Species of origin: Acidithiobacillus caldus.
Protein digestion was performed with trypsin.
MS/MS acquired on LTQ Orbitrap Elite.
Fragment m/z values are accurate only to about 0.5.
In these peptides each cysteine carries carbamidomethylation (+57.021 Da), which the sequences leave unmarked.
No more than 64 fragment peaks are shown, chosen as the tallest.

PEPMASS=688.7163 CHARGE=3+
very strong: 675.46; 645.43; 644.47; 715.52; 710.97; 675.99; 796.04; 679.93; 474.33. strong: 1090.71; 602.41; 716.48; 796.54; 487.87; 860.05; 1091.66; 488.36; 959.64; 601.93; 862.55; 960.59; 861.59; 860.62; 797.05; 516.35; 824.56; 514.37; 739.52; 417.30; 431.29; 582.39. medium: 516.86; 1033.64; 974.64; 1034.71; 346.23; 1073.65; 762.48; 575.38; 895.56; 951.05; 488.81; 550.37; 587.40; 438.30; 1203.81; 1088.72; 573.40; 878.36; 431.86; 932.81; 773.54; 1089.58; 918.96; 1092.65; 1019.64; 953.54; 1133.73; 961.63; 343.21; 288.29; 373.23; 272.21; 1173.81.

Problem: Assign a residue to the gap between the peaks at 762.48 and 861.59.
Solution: With a residue mass of 99.07, valine (V) matches the gap of 99.11.

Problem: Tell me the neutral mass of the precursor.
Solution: Computed: 2063.127 Da. Method: (m/z − 1.00728) × 3.

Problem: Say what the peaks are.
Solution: 675.46 (b13 2+), 645.43 (b6-H2O), 644.47 (y7), 715.52 (y8), 710.97 (b14 2+), 796.04 (b16 2+), 474.33 (y5), 1090.71 (y12), 716.48 (y8 13C), 487.87 (b9 2+), 860.05 (b18 2+), 1091.66 (y12 13C), 959.64 (b20 2+), 601.93 (b12 2+), 862.55 (y9), 861.59 (b8), 516.35 (b10 2+), 824.56 (b17 2+), 739.52 (b15 2+), 417.30 (y4), 431.29 (b8 2+), 1033.64 (y11), 974.64 (b9), 346.23 (y3), 1073.65 (y12-NH3), 762.48 (b7), 895.56 (b19 2+), 550.37 (b17 3+), 587.40 (y6), 1203.81 (y13), 1088.72 (b11), 1089.58 (b11 13C)

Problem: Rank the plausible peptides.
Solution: SNKPHVVVLGGNFAGLGAAQK (very strong, 99%)

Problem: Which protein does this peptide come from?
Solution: Pyridine nucleotide-disulfide oxidoreductase (BAE27_04935, A0A1E7YP95), residues 2 to 22 (other genes whose proteins hold it: 2).